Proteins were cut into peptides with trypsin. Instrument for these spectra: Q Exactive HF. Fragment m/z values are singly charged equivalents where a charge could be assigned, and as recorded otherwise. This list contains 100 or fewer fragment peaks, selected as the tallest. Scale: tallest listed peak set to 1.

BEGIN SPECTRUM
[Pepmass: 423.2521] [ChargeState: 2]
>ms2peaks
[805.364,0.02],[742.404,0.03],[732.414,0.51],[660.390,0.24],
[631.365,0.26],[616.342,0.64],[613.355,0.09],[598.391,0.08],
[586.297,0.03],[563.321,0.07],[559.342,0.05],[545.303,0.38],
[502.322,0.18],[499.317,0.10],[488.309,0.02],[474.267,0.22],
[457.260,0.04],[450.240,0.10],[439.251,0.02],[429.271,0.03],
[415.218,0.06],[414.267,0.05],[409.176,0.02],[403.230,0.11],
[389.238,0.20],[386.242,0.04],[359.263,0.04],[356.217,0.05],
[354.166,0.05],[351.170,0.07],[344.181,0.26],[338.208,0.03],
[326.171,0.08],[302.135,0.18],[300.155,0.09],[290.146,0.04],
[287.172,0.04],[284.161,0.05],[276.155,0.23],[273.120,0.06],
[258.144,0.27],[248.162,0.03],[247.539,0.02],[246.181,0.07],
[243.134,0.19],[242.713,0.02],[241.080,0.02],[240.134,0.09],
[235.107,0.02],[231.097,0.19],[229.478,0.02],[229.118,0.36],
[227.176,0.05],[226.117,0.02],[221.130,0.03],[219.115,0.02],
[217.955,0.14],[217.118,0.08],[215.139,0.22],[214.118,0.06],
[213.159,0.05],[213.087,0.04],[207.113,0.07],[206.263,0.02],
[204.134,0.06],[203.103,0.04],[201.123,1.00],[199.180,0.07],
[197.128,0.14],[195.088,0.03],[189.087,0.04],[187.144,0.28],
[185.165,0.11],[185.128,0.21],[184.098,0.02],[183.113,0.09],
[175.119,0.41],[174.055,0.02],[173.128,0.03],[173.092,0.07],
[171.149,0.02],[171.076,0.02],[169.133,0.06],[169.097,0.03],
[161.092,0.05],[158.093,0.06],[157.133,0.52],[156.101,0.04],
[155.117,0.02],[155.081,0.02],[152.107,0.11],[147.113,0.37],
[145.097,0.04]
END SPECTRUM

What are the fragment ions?
y1 +K (147.113); y2 +E (276.155); y3 +L (389.238); y4 +L (502.322); y5 +E (631.365); y6 +T (732.414); b2 +LT (215.139); b3 +E (344.181); b4 +L (457.260); y2-H2O (258.144); y5-H2O (613.355); b2-H2O (197.128); b3-H2O (326.171); b4-H2O (439.251); a2 (187.144); a4 (429.271); internal-ELL-H2O (338.208); internal-ELL (356.217)

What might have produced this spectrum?
LTELLEK
Est. probability: 0.99

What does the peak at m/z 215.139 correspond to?
mz=215.139; ion=b2; description=the first 2 residues (LT), charge 1+

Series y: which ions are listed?
y1, y2, y3, y4, y5 and y6.

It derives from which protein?
DnaJ homolog subfamily C member 13 (DNAJC13, O75165), residues 2010 to 2016.

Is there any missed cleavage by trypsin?
Zero.